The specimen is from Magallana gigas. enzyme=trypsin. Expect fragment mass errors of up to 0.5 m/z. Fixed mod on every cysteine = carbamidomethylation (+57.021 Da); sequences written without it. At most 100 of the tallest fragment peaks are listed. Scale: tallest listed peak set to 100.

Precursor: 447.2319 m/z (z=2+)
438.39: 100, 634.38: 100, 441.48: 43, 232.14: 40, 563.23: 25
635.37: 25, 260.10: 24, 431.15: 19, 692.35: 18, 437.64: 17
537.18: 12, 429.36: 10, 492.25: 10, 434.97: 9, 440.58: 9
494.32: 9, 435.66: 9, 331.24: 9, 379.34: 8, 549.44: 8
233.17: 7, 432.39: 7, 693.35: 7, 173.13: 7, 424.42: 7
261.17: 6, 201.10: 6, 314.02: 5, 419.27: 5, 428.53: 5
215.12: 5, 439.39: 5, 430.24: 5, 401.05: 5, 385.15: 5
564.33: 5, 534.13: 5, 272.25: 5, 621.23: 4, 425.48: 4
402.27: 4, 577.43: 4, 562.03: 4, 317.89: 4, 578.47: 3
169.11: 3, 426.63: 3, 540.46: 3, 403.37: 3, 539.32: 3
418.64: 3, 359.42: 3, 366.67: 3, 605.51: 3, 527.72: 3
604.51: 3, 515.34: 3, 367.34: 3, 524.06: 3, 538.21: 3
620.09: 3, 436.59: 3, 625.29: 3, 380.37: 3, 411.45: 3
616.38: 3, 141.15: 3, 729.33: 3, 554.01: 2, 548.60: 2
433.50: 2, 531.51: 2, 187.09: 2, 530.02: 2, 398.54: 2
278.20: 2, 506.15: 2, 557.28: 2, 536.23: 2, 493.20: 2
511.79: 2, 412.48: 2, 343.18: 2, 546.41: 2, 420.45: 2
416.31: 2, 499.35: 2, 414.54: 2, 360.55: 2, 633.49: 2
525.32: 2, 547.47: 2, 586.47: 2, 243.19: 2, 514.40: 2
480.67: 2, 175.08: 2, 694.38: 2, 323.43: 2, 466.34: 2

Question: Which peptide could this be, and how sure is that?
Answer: CVAALTMK (confidence 99%)

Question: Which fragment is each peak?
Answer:
232.14,a2
260.10,b2
278.20,y2
331.24,b3
379.34,y3
380.37,y3 M+1
438.39,precursor-18^2+
492.25,y4
493.20,y4 M+1
515.34,b5
563.23,y5
564.33,y5 M+1
634.38,y6
635.37,y6 M+1
729.33,b7-18

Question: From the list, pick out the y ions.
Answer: y2, y3, y4, y5 and y6.

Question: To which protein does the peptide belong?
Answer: Cullin-associated NEDD8-dissociated protein 1 (CGI_10008933, K1PK85), residues 800 to 807 (not unique: other genes encoding it, 1).

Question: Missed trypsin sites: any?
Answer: None present.

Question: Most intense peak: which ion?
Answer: The ion precursor-18^2+ gives the peak at m/z 438.39; it corresponds to the whole peptide after loss of water.